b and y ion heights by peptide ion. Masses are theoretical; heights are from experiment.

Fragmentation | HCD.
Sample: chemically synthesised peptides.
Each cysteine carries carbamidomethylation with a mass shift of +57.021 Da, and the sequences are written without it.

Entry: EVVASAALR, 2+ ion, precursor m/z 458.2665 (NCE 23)
175.12 (rel. 30) y1+
229.12 (rel. 370) b2+
259.16 (rel. 10) y5++
288.20 (rel. 50) y2+
294.68 (rel. 50) y6++
328.19 (rel. 100) b3+
344.21 (rel. 180) y7++
359.24 (rel. 130) y3+
393.75 (rel. 10) y8++
399.22 (rel. 30) b4+
430.28 (rel. 270) y4+
517.31 (rel. 839) y5+
588.35 (rel. 999) y6+
687.41 (rel. 809) y7+

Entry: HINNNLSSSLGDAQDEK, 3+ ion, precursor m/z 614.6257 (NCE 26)
147.11 (rel. 40) y1+
251.15 (rel. 20) b2+
276.16 (rel. 50) y2+
297.14 (rel. 200) b5++
353.69 (rel. 190) b6++
365.19 (rel. 10) b3+
391.18 (rel. 50) y3+
397.20 (rel. 280) b7++
438.21 (rel. 50) y8++
479.24 (rel. 70) b4+
481.72 (rel. 10) y9++
519.24 (rel. 30) y4+
590.28 (rel. 120) y5+
593.28 (rel. 500) b5+
705.30 (rel. 140) y6+
706.36 (rel. 220) b6+
762.33 (rel. 999) y7+
793.40 (rel. 120) b7+
875.41 (rel. 180) y8+
880.43 (rel. 40) b8+
962.44 (rel. 110) y9+
967.46 (rel. 140) b9+
1049.47 (rel. 160) y10+
1136.51 (rel. 210) y11+

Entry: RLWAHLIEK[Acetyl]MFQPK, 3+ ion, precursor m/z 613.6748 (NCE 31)
147.11 (rel. 130) y1+
244.17 (rel. 380) y2+
332.69 (rel. 999) b5++
389.23 (rel. 579) b6++
445.77 (rel. 70) b7++
510.29 (rel. 150) b8++
519.29 (rel. 60) y4+
527.31 (rel. 320) b4+
595.35 (rel. 569) b9++
650.33 (rel. 130) y5+
660.87 (rel. 190) b10++
664.37 (rel. 539) b5+
734.40 (rel. 40) b11++
777.45 (rel. 170) b6+
798.43 (rel. 50) b12++
820.44 (rel. 130) y6+
949.48 (rel. 370) y7+
1019.58 (rel. 60) b8+
1062.57 (rel. 300) y8+
1175.65 (rel. 50) y9+

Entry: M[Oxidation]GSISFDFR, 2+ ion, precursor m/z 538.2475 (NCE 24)
175.12 (rel. 50) y1+
205.06 (rel. 689) b2+
292.10 (rel. 280) b3+
322.19 (rel. 609) y2+
336.16 (rel. 20) y5++
392.70 (rel. 10) y6++
405.18 (rel. 70) b4+
437.21 (rel. 130) y3+
492.21 (rel. 40) b5+
584.28 (rel. 250) y4+
639.28 (rel. 10) b6+
671.31 (rel. 999) y5+
754.31 (rel. 100) b7+
784.40 (rel. 599) y6+
871.43 (rel. 270) y7+
928.45 (rel. 220) y8+

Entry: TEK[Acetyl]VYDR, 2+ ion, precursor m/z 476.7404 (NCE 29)
175.12 (rel. 220) y1+
231.10 (rel. 230) b2+
290.15 (rel. 100) y2+
361.70 (rel. 190) y5++
401.20 (rel. 210) b3+
426.22 (rel. 30) y6++
453.21 (rel. 619) y3+
500.27 (rel. 20) b4+
552.28 (rel. 749) y4+
722.38 (rel. 999) y5+
851.43 (rel. 120) y6+

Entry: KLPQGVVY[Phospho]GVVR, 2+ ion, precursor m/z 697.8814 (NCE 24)
175.12 (rel. 20) y1+
242.19 (rel. 30) b2+
467.30 (rel. 20) b4+
577.29 (rel. 999) y10++
623.39 (rel. 10) b6+
633.83 (rel. 140) y11++
673.31 (rel. 20) y5+
772.38 (rel. 30) y6+
871.44 (rel. 10) y7+
928.47 (rel. 50) y8+
1153.58 (rel. 110) y10+
1220.64 (rel. 10) b11+

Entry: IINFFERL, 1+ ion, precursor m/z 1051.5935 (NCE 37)
227.18 (rel. 320) b2+
288.20 (rel. 130) y2+
341.22 (rel. 519) b3+
488.29 (rel. 90) b4+
564.31 (rel. 40) y4+
825.43 (rel. 30) y6+
920.50 (rel. 50) b7+
938.51 (rel. 999) y7+

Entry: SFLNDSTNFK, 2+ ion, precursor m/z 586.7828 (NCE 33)
147.11 (rel. 140) y1+
235.11 (rel. 999) b2+
294.18 (rel. 120) y2+
348.19 (rel. 100) b3+
408.22 (rel. 140) y3+
462.23 (rel. 20) b4+
469.73 (rel. 30) y8++
509.27 (rel. 130) y4+
543.27 (rel. 20) y9++
596.30 (rel. 330) y5+
711.33 (rel. 430) y6+
825.37 (rel. 889) y7+
938.46 (rel. 709) y8+

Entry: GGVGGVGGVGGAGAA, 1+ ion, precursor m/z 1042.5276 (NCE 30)
271.14 (rel. 320) b4+
328.16 (rel. 809) b5+
403.19 (rel. 599) y6+
427.23 (rel. 999) b6+
502.26 (rel. 200) y7+
541.27 (rel. 879) b8+
559.28 (rel. 370) y8+
616.30 (rel. 759) y9+
640.34 (rel. 719) b9+
697.36 (rel. 270) b10+
715.37 (rel. 300) y10+
754.38 (rel. 220) b11+
825.42 (rel. 340) b12+
829.42 (rel. 360) y12+
953.48 (rel. 270) b14+

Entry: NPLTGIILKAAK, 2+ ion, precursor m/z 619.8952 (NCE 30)
147.11 (rel. 270) y1+
212.10 (rel. 380) b2+
218.15 (rel. 100) y2+
289.19 (rel. 140) y3+
325.19 (rel. 669) b3+
417.28 (rel. 140) y4+
426.23 (rel. 270) b4+
457.81 (rel. 70) y9++
483.26 (rel. 50) b5+
514.35 (rel. 160) y10++
530.37 (rel. 130) y5+
562.87 (rel. 659) y11++
596.34 (rel. 90) b6+
643.45 (rel. 250) y6+
709.42 (rel. 90) b7+
756.53 (rel. 110) y7+
813.56 (rel. 779) y8+
914.60 (rel. 999) y9+
1027.69 (rel. 220) y10+
1092.68 (rel. 60) b11+

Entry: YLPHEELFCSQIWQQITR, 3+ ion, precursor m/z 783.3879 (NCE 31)
175.12 (rel. 110) y1+
276.17 (rel. 160) y2+
277.15 (rel. 60) b2+
389.25 (rel. 100) y3+
416.23 (rel. 70) y6++
511.27 (rel. 10) b4+
515.26 (rel. 30) b8++
517.31 (rel. 230) y4+
595.27 (rel. 30) b9++
638.79 (rel. 10) b10++
640.31 (rel. 30) b5+
645.37 (rel. 360) y5+
702.82 (rel. 40) b11++
759.36 (rel. 20) b12++
769.35 (rel. 80) b6+
831.45 (rel. 999) y6+
882.44 (rel. 170) b7+
916.43 (rel. 40) b14++
944.53 (rel. 360) y7+
1029.50 (rel. 200) b8+
1037.00 (rel. 10) b16++
1072.59 (rel. 70) y8+
1159.62 (rel. 100) y9+
1189.53 (rel. 80) b9+
1276.57 (rel. 30) b10+
1404.63 (rel. 70) b11+
1517.71 (rel. 50) b12+